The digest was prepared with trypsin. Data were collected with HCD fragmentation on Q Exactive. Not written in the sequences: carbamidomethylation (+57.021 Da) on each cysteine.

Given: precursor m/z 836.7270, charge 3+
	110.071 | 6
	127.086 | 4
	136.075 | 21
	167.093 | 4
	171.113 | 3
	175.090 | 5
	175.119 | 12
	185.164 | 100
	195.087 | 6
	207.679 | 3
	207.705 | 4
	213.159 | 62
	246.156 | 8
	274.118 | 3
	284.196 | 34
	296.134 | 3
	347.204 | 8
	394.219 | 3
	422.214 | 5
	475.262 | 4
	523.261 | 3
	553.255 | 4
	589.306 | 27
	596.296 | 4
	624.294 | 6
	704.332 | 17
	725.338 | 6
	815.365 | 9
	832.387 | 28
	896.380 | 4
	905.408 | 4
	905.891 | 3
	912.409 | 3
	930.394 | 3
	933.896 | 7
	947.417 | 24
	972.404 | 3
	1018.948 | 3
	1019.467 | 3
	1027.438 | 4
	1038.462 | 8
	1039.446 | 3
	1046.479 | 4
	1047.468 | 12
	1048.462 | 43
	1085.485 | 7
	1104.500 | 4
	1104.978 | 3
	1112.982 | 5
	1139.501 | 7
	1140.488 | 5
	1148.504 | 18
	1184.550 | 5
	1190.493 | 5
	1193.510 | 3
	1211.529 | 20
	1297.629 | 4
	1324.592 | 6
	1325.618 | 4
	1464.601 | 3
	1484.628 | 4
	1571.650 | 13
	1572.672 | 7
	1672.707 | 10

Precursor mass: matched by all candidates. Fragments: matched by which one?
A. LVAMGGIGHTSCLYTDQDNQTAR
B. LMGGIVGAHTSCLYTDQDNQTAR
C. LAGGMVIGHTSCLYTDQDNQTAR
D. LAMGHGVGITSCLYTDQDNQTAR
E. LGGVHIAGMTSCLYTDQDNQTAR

LVAMGGIGHTSCLYTDQDNQTAR, labeled A.

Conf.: high
Fragment annotation: 110.071: imm H | 136.075: imm Y | 167.093: int. GH-CO | 171.113: int. VA | 175.119: y1 | 185.164: a2 | 195.087: int. GH | 213.159: b2 | 246.156: y2 | 284.196: b3 | 296.134: int. GHT | 347.204: y3 | 475.262: y4 | 589.306: y5 | 704.332: y6 | 815.365: y7-NH3 | 832.387: y7 | 896.380: y15-H2O²⁺ | 905.408: y15²⁺ | 930.394: y8-NH3 | 933.896: y16²⁺ | 947.417: y8 | 1018.948: y18²⁺ | 1038.462: y19-H2O²⁺ | 1047.468: y19²⁺ | 1048.462: y9 | 1112.982: y20²⁺ | 1139.501: y21-H2O²⁺ | 1148.504: y21²⁺ | 1184.550: b12 | 1193.510: y10-H2O | 1211.529: y10 | 1297.629: b13 | 1324.592: y11 | 1484.628: y12 | 1571.650: y13 | 1672.707: y14